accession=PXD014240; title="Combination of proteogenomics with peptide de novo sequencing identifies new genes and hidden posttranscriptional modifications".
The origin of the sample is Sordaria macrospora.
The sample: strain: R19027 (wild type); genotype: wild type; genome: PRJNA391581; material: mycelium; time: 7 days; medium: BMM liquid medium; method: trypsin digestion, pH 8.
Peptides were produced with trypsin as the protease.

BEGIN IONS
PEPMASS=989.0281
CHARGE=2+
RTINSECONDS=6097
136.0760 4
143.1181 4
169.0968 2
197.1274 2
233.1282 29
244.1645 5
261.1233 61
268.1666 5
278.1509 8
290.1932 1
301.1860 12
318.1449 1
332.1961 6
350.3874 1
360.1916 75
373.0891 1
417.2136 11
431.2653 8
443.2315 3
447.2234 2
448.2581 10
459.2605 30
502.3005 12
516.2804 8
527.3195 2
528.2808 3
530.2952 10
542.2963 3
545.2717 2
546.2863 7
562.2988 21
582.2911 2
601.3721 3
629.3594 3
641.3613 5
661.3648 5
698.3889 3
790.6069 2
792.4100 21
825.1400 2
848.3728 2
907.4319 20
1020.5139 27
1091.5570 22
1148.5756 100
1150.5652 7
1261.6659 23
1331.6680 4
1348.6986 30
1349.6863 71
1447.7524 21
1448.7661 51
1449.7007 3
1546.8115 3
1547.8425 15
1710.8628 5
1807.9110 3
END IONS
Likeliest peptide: GIPYVVSLGALDMVNFGPK
Confidence: confident, 99%
Elemental formula: C92H145N21O25S
Calculated mass: 1976.0441 Da
Taxon: Sordaria macrospora
Ion assignments: 136.0760 is immonium Y, 143.1181 is a2, 233.1282 is int PY-CO, 244.1645 is y2, 261.1233 is int PY, 268.1666 is b3, 301.1860 is y3, 360.1916 is int PYV, 448.2581 is y4, 459.2605 is int PYVV, 502.3005 is a5, 530.2952 is b5, 545.2717 is y5-NH3, 546.2863 is y10 2+, 562.2988 is y5, 601.3721 is a6, 629.3594 is b6, 661.3648 is y6, 698.3889 is b7-H2O, 792.4100 is y7, 907.4319 is y8, 1020.5139 is y9, 1091.5570 is y10, 1148.5756 is y11, 1261.6659 is y12, 1331.6680 is y13-NH3, 1348.6986 is y13, 1447.7524 is y14, 1546.8115 is y15